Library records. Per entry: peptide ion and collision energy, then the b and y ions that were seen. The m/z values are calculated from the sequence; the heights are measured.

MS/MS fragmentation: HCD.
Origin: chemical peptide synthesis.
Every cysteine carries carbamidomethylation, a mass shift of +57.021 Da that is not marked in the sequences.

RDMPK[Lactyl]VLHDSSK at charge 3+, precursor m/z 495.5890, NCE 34
<pre>
147.113 : 0.665 "y1"
234.145 : 0.261 "y2"
272.135 : 0.307 "b2"
287.135 : 0.341 "y5^2"
321.177 : 0.539 "y3"
343.677 : 0.128 "y6^2"
350.676 : 0.196 "b5^2"
403.176 : 0.446 "b3"
436.204 : 0.496 "y4"
500.229 : 0.114 "b4"
525.282 : 0.189 "b8^2"
541.796 : 0.104 "y9^2"
573.263 : 1.000 "y5"
582.795 : 0.559 "b9^2"
626.311 : 0.184 "b10^2"
669.827 : 0.075 "b11^2"
686.347 : 0.866 "y6"
700.345 : 0.981 "b5"
785.415 : 0.360 "y7"
799.413 : 0.796 "b6"
912.497 : 0.681 "b7"
985.531 : 0.066 "y8"
</pre>

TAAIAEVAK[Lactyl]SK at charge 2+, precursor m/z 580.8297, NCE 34
<pre>
147.113 : 0.816 "y1"
173.092 : 0.644 "b2"
234.145 : 0.281 "y2"
244.129 : 0.869 "b3"
357.213 : 0.114 "b4"
428.250 : 0.157 "b5"
434.261 : 0.234 "y3"
505.298 : 0.284 "y4"
604.366 : 0.232 "y5"
733.409 : 0.248 "y6"
804.446 : 1.000 "y7"
917.530 : 0.230 "y8"
988.567 : 0.342 "y9"
</pre>

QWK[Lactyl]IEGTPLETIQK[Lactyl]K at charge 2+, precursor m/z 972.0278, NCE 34
<pre>
147.113 : 0.135 "y1"
315.145 : 0.293 "b2"
347.229 : 0.384 "y2"
475.287 : 0.307 "y3"
515.261 : 0.686 "b3"
588.372 : 0.228 "y4"
628.345 : 0.056 "b4"
689.419 : 0.358 "y5"
818.462 : 0.138 "y6"
1028.599 : 1.000 "y8"
1129.646 : 0.127 "y9"
1186.668 : 0.557 "y10"
1315.710 : 0.647 "y11"
1428.794 : 0.436 "y12"
1628.911 : 0.153 "y13"
</pre>

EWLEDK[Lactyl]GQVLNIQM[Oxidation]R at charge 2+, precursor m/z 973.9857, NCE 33
<pre>
175.119 : 1.000 "y1"
316.129 : 0.835 "b2"
322.154 : 0.234 "y2"
429.213 : 0.165 "b3"
450.213 : 0.430 "y3"
563.297 : 0.174 "y4"
677.340 : 0.525 "y5"
790.424 : 0.456 "y6"
889.492 : 0.142 "y7"
1017.551 : 0.135 "y8"
1074.572 : 0.740 "y9"
1274.688 : 0.433 "y10"
1389.715 : 0.173 "y11"
</pre>

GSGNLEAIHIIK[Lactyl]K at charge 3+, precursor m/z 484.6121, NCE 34
<pre>
145.061 : 0.704 "b2"
147.113 : 0.404 "y1"
202.082 : 0.024 "b3"
316.125 : 0.071 "b4"
347.229 : 0.912 "y2"
355.732 : 1.000 "y5^2"
412.274 : 0.225 "y6^2"
440.220 : 0.044 "b9^2"
447.792 : 0.516 "y7^2"
460.313 : 0.822 "y3"
496.762 : 0.037 "b10^2"
512.313 : 0.447 "y8^2"
568.856 : 0.392 "y9^2"
573.397 : 0.794 "y4"
625.877 : 0.058 "y10^2"
654.388 : 0.203 "y11^2"
710.456 : 0.972 "y5"
823.540 : 0.291 "y6"
894.577 : 0.546 "y7"
992.516 : 0.058 "b10"
1023.620 : 0.352 "y8"
1136.704 : 0.032 "y9"
</pre>

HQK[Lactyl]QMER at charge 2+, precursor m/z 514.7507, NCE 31
<pre>
175.119 : 0.784 "y1"
266.125 : 0.464 "b2"
297.653 : 0.038 "b4^2"
304.162 : 0.105 "y2"
382.192 : 0.039 "y5^2"
435.202 : 0.103 "y3"
446.221 : 0.030 "y6^2"
466.241 : 0.134 "b3"
563.261 : 0.215 "y4"
594.299 : 0.069 "b4"
725.340 : 0.105 "b5"
763.377 : 1.000 "y5"
854.383 : 0.083 "b6"
891.435 : 0.999 "y6"
</pre>

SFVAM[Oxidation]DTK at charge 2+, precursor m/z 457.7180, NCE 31
<pre>
147.113 : 0.404 "y1"
235.108 : 0.750 "b2"
248.160 : 0.408 "y2"
334.176 : 0.113 "b3"
340.668 : 0.030 "y6^2"
363.187 : 0.050 "y3"
405.213 : 0.074 "b4"
510.223 : 0.167 "y4"
552.249 : 0.016 "b5"
581.260 : 0.747 "y5"
680.328 : 1.000 "y6"
827.397 : 0.029 "y7"
</pre>

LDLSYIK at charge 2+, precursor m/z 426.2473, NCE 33
<pre>
147.113 : 0.183 "y1"
229.118 : 0.063 "b2"
260.197 : 0.318 "y2"
342.202 : 0.010 "b3"
423.260 : 0.014 "y3"
429.234 : 0.121 "b4"
592.298 : 0.059 "b5"
738.403 : 1.000 "y6"
</pre>

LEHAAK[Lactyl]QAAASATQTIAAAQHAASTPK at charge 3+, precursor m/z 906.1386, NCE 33
<pre>
147.113 : 0.084 "y1"
226.119 : 0.019 "b4^2"
243.134 : 0.034 "b2"
244.166 : 0.385 "y2"
345.213 : 0.087 "y3"
380.193 : 0.285 "b3"
420.222 : 0.031 "y8^2"
425.725 : 0.089 "b7^2"
432.245 : 0.053 "y4"
451.230 : 0.229 "b4"
455.741 : 0.064 "y9^2"
461.243 : 0.140 "b8^2"
491.259 : 0.100 "y10^2"
496.762 : 0.227 "b9^2"
503.282 : 0.141 "y5"
522.267 : 0.237 "b5"
526.778 : 0.136 "y11^2"
532.280 : 0.123 "b10^2"
574.320 : 0.178 "y6"
575.796 : 0.099 "b11^2"
583.320 : 0.067 "y12^2"
611.315 : 0.052 "b12^2"
633.844 : 0.040 "y13^2"
661.839 : 0.151 "b13^2"
697.873 : 0.026 "y14^2"
711.378 : 0.253 "y7"
722.383 : 0.349 "b6"
725.868 : 0.031 "b14^2"
748.397 : 0.050 "y15^2"
776.392 : 0.149 "b15^2"
839.437 : 0.194 "y8"
850.442 : 0.288 "b7"
868.452 : 0.029 "b17^2"
910.474 : 0.443 "y9"
921.479 : 0.308 "b8"
933.987 : 0.060 "y20^2"
981.511 : 0.560 "y10"
992.516 : 0.361 "b9"
998.016 : 0.045 "y21^2"
1052.548 : 1.000 "y11"
1063.553 : 0.315 "b10"
1098.074 : 0.044 "y22^2"
1107.567 : 0.045 "b22^2"
1133.593 : 0.103 "y23^2"
1143.085 : 0.046 "b23^2"
1150.585 : 0.125 "b11"
1165.632 : 0.390 "y12"
1169.111 : 0.030 "y24^2"
1221.622 : 0.136 "b12"
1266.680 : 0.370 "y13"
1322.670 : 0.111 "b13"
1394.739 : 0.136 "y14"
1450.729 : 0.052 "b14"
1495.786 : 0.129 "y15"
1566.823 : 0.039 "y16"
1653.855 : 0.089 "y17"
1724.893 : 0.041 "y18"
</pre>

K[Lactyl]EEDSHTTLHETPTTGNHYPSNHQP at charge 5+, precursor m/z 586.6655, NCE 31
<pre>
116.071 : 0.873 "y1"
244.129 : 0.106 "y2"
248.119 : 0.024 "y4^2"
330.166 : 0.429 "b2"
340.162 : 0.258 "y6^2"
381.188 : 0.055 "y3"
399.667 : 0.129 "b6^2"
417.526 : 0.539 "b10^3"
417.855 : 0.271 "y11^3"
421.693 : 0.202 "y7^2"
451.537 : 0.026 "y12^3"
459.209 : 0.291 "b3"
460.541 : 0.490 "b11^3"
483.888 : 0.114 "y13^3"
494.223 : 0.749 "b12^3"
500.715 : 0.102 "b8^2"
526.574 : 0.071 "b13^3"
557.257 : 0.187 "b9^2"
560.257 : 0.233 "b14^3"
574.235 : 0.587 "b4"
625.786 : 0.430 "b10^2"
626.279 : 0.185 "y11^2"
676.803 : 0.054 "y12^2"
679.316 : 1.000 "y6"
690.307 : 0.381 "b11^2"
696.647 : 0.167 "b18^3"
725.329 : 0.222 "y13^2"
740.831 : 0.290 "b12^2"
751.001 : 0.228 "b19^3"
775.853 : 0.066 "y14^2"
789.358 : 0.007 "b13^2"
798.326 : 0.018 "b6"
839.881 : 0.034 "b14^2"
840.374 : 0.126 "y15^2"
842.379 : 0.024 "y7"
850.377 : 0.044 "b22^3"
910.399 : 0.138 "y24^3"
975.937 : 0.224 "b17^2"
979.438 : 0.105 "y8"
1044.467 : 0.016 "b18^2"
1093.481 : 0.021 "y9"
1113.506 : 0.151 "b9"
1125.999 : 0.007 "b19^2"
1178.539 : 0.033 "y21^2"
1480.655 : 0.013 "b12"
1577.708 : 0.019 "b13"
</pre>

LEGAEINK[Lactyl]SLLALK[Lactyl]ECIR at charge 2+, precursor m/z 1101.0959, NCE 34
<pre>
175.119 : 0.806 "y1"
243.134 : 0.784 "b2"
288.203 : 0.188 "y2"
300.155 : 1.000 "b3"
371.193 : 0.656 "b4"
500.235 : 0.761 "b5"
613.319 : 0.216 "b6"
927.478 : 0.192 "b8"
1014.510 : 0.073 "b9"
</pre>

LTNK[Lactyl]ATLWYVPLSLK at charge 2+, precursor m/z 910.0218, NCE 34
<pre>
147.113 : 0.122 "y1"
215.139 : 0.093 "b2"
260.197 : 0.088 "y2"
329.182 : 0.066 "b3"
347.229 : 0.198 "y3"
529.298 : 0.094 "b4"
557.366 : 1.000 "y5"
600.335 : 0.048 "b5"
656.434 : 0.121 "y6"
819.497 : 0.141 "y7"
1000.546 : 0.040 "b8"
1005.577 : 0.249 "y8"
1118.661 : 0.055 "y9"
1219.708 : 0.201 "y10"
1290.746 : 0.123 "y11"
</pre>

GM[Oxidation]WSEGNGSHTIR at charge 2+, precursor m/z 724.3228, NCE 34
<pre>
175.119 : 0.224 "y1"
205.064 : 0.601 "b2"
288.203 : 0.125 "y2"
389.251 : 0.191 "y3"
391.143 : 0.116 "b3"
421.217 : 0.050 "y8^2"
478.175 : 0.048 "b4"
526.310 : 0.131 "y4"
529.255 : 0.074 "y10^2"
613.342 : 0.094 "y5"
622.294 : 0.133 "y11^2"
670.363 : 0.264 "y6"
784.406 : 0.180 "y7"
841.427 : 0.940 "y8"
970.470 : 0.628 "y9"
1057.502 : 1.000 "y10"
1243.581 : 0.501 "y11"
</pre>

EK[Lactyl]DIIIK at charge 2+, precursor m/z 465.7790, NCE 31
<pre>
147.113 : 1.000 "y1"
260.197 : 0.637 "y2"
330.166 : 0.074 "b2"
373.281 : 0.399 "y3"
401.258 : 0.064 "y6^2"
445.193 : 0.065 "b3"
486.365 : 0.121 "y4"
558.277 : 0.155 "b4"
601.392 : 0.580 "y5"
671.361 : 0.023 "b5"
801.508 : 0.065 "y6"
</pre>